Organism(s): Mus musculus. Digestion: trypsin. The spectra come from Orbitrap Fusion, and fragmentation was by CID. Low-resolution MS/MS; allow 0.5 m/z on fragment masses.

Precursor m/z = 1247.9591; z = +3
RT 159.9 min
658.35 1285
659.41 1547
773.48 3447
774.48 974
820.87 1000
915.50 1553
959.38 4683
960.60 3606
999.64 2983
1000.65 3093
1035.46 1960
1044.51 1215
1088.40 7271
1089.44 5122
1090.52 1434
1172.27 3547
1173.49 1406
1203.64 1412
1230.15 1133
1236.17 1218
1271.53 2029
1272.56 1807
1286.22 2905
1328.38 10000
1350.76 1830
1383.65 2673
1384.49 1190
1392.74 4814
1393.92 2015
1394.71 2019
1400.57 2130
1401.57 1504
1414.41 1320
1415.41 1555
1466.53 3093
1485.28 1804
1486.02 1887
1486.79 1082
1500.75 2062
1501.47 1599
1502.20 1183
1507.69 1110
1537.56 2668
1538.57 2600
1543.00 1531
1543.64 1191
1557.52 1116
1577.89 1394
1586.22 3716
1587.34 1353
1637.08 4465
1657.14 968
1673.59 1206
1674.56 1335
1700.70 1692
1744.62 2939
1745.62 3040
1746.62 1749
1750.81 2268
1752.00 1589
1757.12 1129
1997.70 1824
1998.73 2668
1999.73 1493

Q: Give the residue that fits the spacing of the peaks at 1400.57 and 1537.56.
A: The difference is 136.99, which corresponds to histidine (H), residue mass 137.06.

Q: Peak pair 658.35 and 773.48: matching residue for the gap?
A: The spacing of 115.13 matches aspartate (D), whose residue mass is 115.03.

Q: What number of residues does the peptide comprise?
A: It contains 33 residues.

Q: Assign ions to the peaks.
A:
m/z 1088.40: b8
m/z 1089.44: b8 M+1
m/z 959.38: b7
m/z 1172.27: y12
m/z 773.48: b5
m/z 1745.62: b14 M+1
m/z 999.64: y19(2+)
m/z 1744.62: b14
m/z 1537.56: y15
m/z 1998.73: y19 M+1
m/z 1538.57: y15 M+1
m/z 1400.57: y14
m/z 1271.53: y13
m/z 1035.46: y20(2+)
m/z 1997.70: y19
m/z 1272.56: y13 M+1
m/z 1485.28: y28(2+)
m/z 1700.70: y32(2+)
m/z 915.50: y10
m/z 659.41: y7
m/z 1543.00: y29(2+)
m/z 1401.57: y14 M+1
m/z 1577.89: b27(2+)
m/z 1674.56: b13 M+1
m/z 1414.41: b23(2+)
m/z 658.35: b4
m/z 1236.17: b20(2+)
m/z 1044.51: y11
m/z 1673.59: b13
m/z 820.87: y23(3+)
m/z 774.48: b5 M+1
m/z 1657.14: y31(2+) or b29(2+)

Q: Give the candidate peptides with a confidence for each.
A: (+229.16)-ISVEDADEPPMFLAPSYIHEVQENAAAGTVVGR [99%]

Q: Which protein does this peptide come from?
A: Cadherin-11 (Cdh11, P55288), residues 372 to 404.

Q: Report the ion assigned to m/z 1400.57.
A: m/z 1400.57 is assigned as y14, that is, the last 14 residues (EVQENAAAGTVVGR), charge 1+.